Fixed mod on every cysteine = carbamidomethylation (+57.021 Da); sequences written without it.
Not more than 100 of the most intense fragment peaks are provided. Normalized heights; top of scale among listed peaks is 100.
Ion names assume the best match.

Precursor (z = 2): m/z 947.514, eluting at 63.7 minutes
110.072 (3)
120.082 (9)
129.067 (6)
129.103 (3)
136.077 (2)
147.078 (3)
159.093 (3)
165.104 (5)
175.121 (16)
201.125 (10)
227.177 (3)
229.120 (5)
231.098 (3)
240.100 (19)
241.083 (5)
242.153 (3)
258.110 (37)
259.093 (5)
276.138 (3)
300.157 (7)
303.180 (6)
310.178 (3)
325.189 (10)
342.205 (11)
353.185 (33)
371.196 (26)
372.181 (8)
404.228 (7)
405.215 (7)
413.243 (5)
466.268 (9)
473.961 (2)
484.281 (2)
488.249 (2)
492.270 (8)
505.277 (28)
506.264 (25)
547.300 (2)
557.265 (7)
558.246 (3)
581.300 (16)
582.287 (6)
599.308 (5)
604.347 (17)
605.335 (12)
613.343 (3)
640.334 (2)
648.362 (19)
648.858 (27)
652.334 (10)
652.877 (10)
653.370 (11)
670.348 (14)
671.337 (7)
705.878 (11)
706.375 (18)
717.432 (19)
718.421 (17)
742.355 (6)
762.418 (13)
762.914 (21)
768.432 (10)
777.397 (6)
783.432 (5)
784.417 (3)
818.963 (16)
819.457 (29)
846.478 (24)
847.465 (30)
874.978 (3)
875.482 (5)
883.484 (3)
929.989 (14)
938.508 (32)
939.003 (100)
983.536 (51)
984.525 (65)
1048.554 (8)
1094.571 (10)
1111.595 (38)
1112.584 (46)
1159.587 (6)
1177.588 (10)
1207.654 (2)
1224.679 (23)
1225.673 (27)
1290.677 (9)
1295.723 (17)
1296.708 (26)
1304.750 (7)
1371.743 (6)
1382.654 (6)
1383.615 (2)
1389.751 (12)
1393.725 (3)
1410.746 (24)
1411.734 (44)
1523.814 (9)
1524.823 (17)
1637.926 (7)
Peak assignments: 175.121 y1 +R, 303.180 y2 +Q, 404.228 y3 +T, 505.277 y4 +T, 604.347 y5 +V, 717.432 y6 +L, 846.478 y7 +E, 983.536 y8 +H, 492.270 y8^2, 1111.595 y9 +Q, 1224.679 y10 +L, 1295.723 y11 +A, 648.362 y11^2, 1410.746 y12 +D, 705.878 y12^2, 762.418 y13^2 +L, 818.963 y14^2 +L, 258.110 b2 +Q[Deamidated]Q, 371.196 b3 +L, 484.281 b4 +L, 599.308 b5 +D, 670.348 b6 +A, 783.432 b7 +L, 1048.554 b9 +QH, 1177.588 b10 +E, 1290.677 b11 +L, 1389.751 b12 +V, 488.249 y4-17, 1094.571 y9-17, 547.300 y9-18^2, 1207.654 y10-17, 1393.725 y12-17, 240.100 b2-18, 241.083 b2-17, 353.185 b3-18, 466.268 b4-18, 581.300 b5-18, 582.287 b5-17, 652.334 b6-18, 1159.587 b10-18, 1371.743 b12-18, 938.508 prec-18^2, 939.003 prec-17^2, 201.125 int(VT), 227.177 int(LL), 229.120 int(LD), 242.153 int(QL), 300.157 int(LDA), 342.205 int(LLD), 413.243 int(LLDA), 110.072 imm H, 648.858 y11^2 isotope, 706.375 y12^2 isotope, 762.914 y13^2 isotope, 1225.673 y10 isotope
Proposed sequence: Q[Deamidated]QLLDALQHELVTTQR
Probability: 60%
Next best: QQ[Deamidated]LLDALQHELVTTQR, 40%
The fragments leave the site open.
From protein: HAUS augmin-like complex subunit 8 (HAUS8, Q9BT25); Position in protein: 259-274; Organism: Homo sapiens

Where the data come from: Sample from Homo sapiens. Fragmentation = HCD.